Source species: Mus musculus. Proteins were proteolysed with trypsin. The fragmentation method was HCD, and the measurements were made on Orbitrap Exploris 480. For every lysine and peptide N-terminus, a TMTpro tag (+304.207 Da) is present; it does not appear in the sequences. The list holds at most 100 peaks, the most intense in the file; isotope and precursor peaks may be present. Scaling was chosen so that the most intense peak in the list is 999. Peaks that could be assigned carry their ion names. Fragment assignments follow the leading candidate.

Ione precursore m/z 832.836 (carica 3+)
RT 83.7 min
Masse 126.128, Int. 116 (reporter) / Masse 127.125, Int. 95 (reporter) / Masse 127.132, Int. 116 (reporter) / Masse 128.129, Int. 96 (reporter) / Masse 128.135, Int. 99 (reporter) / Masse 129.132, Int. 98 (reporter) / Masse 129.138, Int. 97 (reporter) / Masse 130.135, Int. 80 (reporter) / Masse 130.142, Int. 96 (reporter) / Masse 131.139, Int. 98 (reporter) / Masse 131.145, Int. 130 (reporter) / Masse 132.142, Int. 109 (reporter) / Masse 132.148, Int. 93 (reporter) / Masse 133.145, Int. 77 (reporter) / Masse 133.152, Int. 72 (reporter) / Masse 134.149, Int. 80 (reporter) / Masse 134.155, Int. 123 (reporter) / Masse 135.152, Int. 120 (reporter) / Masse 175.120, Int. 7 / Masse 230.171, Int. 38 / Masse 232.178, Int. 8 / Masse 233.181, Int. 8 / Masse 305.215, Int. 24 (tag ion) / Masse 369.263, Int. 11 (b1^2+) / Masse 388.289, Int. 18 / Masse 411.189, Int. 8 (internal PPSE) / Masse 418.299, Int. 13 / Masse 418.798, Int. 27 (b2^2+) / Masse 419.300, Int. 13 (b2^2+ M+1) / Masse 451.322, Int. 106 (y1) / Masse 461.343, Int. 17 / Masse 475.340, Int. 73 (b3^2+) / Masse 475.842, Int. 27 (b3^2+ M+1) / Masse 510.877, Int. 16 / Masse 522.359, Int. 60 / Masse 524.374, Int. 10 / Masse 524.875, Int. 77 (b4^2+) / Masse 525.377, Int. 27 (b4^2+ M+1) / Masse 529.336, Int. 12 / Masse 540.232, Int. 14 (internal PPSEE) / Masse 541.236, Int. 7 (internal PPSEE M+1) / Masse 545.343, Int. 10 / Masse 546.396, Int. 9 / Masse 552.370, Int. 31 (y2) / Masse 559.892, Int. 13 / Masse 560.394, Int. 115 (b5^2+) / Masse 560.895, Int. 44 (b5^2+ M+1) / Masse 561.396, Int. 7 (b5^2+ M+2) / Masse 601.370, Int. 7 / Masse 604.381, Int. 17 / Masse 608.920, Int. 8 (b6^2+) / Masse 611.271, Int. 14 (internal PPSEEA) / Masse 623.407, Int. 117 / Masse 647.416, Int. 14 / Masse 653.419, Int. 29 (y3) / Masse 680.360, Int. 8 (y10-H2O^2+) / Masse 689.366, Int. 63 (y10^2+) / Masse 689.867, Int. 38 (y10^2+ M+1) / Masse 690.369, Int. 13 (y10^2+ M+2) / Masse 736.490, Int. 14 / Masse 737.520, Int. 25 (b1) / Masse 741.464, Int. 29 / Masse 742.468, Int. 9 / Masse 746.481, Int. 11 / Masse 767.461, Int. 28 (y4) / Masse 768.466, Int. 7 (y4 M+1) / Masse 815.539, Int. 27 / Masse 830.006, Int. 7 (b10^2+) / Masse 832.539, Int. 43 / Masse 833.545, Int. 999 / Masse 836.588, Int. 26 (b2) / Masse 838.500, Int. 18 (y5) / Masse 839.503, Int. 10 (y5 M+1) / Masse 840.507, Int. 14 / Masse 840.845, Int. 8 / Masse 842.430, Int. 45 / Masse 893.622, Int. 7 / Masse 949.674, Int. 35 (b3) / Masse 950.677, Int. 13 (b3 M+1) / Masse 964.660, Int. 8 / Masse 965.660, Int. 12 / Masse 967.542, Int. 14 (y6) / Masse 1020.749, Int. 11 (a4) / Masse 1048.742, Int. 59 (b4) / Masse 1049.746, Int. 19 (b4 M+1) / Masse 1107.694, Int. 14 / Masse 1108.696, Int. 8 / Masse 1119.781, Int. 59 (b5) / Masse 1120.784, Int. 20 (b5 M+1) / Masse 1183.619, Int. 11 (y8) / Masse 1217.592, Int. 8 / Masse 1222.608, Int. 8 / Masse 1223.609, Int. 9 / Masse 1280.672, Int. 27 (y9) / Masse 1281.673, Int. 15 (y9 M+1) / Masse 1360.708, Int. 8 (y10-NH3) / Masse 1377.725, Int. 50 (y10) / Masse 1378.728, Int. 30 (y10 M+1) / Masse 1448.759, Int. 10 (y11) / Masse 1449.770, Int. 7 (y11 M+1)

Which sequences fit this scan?
KVLVAPPSEEANTTK (99%)

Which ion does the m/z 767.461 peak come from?
m/z 767.461 is identified as y4, representing the last 4 residues (NTTK), charge 1+.

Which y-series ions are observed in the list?
y1, y2, y3, y4, y5, y6, y8, y9, y10 and y11.

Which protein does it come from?
Excitatory amino acid transporter 2 (Slc1a2, P43006), residues 194 to 208.